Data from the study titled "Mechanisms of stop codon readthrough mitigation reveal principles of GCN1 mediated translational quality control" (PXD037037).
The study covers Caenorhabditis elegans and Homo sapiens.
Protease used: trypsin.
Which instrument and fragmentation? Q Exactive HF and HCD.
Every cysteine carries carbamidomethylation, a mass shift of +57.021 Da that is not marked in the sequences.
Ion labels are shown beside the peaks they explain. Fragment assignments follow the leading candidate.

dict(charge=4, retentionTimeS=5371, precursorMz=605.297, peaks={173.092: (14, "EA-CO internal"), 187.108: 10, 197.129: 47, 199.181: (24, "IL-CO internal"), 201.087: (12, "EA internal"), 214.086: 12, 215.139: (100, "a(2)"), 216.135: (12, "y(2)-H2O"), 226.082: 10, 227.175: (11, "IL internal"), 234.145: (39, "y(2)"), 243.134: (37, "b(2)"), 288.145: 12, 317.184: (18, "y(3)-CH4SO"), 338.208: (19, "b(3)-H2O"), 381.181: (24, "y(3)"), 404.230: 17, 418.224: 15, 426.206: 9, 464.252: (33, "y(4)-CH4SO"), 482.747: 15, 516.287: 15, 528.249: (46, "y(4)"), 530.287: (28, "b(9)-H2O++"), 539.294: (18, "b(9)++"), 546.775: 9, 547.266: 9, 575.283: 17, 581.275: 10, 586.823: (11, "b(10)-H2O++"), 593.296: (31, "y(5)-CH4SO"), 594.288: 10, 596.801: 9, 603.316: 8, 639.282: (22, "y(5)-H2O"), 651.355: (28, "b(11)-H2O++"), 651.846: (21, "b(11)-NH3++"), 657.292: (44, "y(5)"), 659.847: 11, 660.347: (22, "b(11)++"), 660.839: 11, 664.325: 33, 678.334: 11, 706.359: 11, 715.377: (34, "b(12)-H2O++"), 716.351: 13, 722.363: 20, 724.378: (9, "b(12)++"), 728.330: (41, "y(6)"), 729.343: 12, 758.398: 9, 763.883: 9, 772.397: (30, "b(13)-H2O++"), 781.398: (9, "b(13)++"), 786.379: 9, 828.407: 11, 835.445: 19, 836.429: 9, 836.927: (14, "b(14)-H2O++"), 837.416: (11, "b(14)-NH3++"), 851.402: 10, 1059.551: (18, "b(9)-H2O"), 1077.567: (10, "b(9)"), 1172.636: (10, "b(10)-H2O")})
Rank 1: EILLEERGHLEQNEAEFM(ox)SK (very high)
Modified residues: oxidation on M18
Theoretical neutral mass: 2417.1533 Da
Bond coverage: 10 of 19
Protein's organism: Caenorhabditis elegans
Observed mass: 2417.159 Da
Order not shown by the fragments: E1-I2, L3-H9, L10-E11, S19-K20